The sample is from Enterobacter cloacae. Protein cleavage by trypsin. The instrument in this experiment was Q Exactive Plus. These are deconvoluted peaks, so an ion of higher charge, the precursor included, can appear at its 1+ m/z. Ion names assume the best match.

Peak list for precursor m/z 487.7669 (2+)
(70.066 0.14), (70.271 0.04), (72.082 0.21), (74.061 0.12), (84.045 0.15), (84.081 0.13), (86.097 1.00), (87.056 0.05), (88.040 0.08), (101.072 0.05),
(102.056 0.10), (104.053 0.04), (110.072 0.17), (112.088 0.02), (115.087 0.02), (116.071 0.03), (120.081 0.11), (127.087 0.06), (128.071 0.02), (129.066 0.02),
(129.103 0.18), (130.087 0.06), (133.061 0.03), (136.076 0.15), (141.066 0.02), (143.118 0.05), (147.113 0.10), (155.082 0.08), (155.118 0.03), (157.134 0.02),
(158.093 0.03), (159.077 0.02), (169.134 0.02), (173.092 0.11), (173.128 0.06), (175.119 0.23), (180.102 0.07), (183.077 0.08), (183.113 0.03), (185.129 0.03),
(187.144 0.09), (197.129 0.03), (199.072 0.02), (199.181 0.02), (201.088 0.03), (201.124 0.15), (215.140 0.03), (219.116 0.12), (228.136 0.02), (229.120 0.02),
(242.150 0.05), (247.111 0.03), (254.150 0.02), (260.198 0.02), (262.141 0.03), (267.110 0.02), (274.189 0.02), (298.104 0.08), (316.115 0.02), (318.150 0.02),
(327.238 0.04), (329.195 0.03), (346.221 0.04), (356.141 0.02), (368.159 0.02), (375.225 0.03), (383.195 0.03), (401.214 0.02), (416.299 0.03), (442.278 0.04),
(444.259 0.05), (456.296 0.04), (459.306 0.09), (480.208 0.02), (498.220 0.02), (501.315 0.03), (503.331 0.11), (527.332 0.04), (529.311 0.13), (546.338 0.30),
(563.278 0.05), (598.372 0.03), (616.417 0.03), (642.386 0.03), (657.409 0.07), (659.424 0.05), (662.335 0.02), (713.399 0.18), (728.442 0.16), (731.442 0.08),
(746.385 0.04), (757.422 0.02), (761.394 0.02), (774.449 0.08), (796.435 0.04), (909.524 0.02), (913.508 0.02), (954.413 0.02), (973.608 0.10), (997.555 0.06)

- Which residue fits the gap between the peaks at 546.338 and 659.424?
  The two peaks differ by 113.086; this matches leucine or isoleucine (L/I), residue mass 113.084.

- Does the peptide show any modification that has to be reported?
  Yes: carbamylation on K7.

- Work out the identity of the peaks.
  175.119 -> y1 | 346.221 -> y2 | 459.306 -> y3 | 546.338 -> y4 | 659.424 -> y5 | 774.449 -> y6 | 201.088 -> b2 | 316.115 -> b3 | 158.093 -> y1-17 | 329.195 -> y2-17 | 442.278 -> y3-17 | 529.311 -> y4-17 | 757.422 -> y6-17 | 183.077 -> b2-18 | 298.104 -> b3-18 | 498.220 -> b5-18 | 102.056 -> a1 | 173.092 -> a2 | 84.045 -> E-18 immonium | 86.097 -> L/I immonium | 88.040 -> D immonium | 112.088 -> R-17 immonium

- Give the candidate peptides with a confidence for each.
  EADLSLK[+43.0058]R [0.90]

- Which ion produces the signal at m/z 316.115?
  The peak at m/z 316.115 comes from b3, that is, the first 3 residues (EAD), charge 1+.